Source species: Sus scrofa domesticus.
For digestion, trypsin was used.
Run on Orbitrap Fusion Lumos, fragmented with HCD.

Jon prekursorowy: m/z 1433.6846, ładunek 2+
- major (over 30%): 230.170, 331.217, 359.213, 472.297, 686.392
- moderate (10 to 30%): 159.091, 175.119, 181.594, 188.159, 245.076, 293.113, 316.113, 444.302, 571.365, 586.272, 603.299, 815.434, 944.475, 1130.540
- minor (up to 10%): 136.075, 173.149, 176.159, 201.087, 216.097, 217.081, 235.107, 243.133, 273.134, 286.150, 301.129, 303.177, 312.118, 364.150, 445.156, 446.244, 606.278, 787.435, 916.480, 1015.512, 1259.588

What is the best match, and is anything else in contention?
(+229.16)-ELVDEEADEAYELLSQAENWQR, confident, 99%

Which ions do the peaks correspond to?
immonium Y (136.075); immonium W (159.091); y_1 (175.119); int EA (201.087); int SQ (216.097); int DE-CO (217.081); cleaved tag (230.170); int AY (235.107); int EL (243.133); int DE (245.076); int NW-CO (273.134); y_2-NH3 (286.150); int YE (293.113); int NW (301.129); y_2 (303.177); int EAD (316.113); a_1 (331.217); b_1 (359.213); int EAY (364.150); a_2 (444.302); int DEEA (445.156); b_2 (472.297); b_3 (571.365); y_4-NH3 (586.272); y_4 (603.299); b_4 (686.392); a_5 (787.435); b_5 (815.434); a_6 (916.480); b_6 (944.475); b_7 (1015.512); b_8 (1130.540); b_9 (1259.588)

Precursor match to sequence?
The m/z should be 1433.6827 in theory, so the error is +1.4 ppm.

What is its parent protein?
Laminin subunit alpha-4 (A0A4X1V4N3), residues 441 to 462; the same sequence is also encoded elsewhere (other genes: 24).

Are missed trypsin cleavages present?
No, none.

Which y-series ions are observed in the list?
y1, y2 and y4.